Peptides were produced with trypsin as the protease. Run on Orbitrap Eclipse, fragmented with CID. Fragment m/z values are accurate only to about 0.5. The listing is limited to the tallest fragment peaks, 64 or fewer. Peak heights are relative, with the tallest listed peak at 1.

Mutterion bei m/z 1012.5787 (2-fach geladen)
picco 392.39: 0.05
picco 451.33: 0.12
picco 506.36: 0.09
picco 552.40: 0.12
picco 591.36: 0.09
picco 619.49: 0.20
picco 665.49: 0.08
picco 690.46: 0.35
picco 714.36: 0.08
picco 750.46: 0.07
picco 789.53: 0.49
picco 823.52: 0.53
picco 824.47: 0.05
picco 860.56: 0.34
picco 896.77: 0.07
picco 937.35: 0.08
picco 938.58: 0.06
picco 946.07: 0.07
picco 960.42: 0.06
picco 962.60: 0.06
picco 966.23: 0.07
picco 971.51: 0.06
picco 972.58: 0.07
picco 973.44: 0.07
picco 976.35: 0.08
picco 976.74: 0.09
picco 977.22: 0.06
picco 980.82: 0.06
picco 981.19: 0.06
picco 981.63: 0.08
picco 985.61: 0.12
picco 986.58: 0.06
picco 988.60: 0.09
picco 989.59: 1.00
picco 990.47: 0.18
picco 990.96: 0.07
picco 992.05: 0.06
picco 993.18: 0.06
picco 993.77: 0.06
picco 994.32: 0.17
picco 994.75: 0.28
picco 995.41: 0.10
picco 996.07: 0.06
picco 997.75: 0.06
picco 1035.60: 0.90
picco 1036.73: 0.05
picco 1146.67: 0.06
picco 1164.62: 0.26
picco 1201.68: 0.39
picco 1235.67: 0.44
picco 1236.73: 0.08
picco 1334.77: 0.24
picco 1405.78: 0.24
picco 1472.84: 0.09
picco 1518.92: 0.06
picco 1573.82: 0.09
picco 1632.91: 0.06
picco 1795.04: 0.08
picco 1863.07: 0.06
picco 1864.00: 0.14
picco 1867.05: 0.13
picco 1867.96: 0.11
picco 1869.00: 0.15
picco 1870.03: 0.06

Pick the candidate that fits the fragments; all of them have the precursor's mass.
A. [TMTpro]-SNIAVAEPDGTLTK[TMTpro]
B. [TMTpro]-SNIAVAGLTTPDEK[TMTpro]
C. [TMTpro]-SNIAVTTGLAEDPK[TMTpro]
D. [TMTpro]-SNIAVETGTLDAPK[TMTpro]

A; [TMTpro]-SNIAVAEPDGTLTK[TMTpro]. Matched b and y ions stand at 22 for A, 15 for B, 14 for C and 12 for D.

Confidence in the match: 0.99
Annotation: 392.39 (b1) | 451.33 (y1) | 506.36 (b2) | 552.40 (y2) | 591.36 (a3) | 619.49 (b3) | 665.49 (y3) | 690.46 (b4) | 789.53 (b5) | 823.52 (y5) | 824.47 (y5 iso1) | 860.56 (b6) | 938.58 (y6) | 971.51 (b7-H2O) | 972.58 (b7-NH3) | 989.59 (b7) | 990.47 (b7 iso1) | 1035.60 (y7) | 1036.73 (y7 iso1) | 1146.67 (y8-H2O) | 1164.62 (y8) | 1201.68 (b9) | 1235.67 (y9) | 1236.73 (y9 iso1) | 1334.77 (y10) | 1405.78 (y11) | 1472.84 (b12) | 1518.92 (y12) | 1573.82 (b13) | 1632.91 (y13)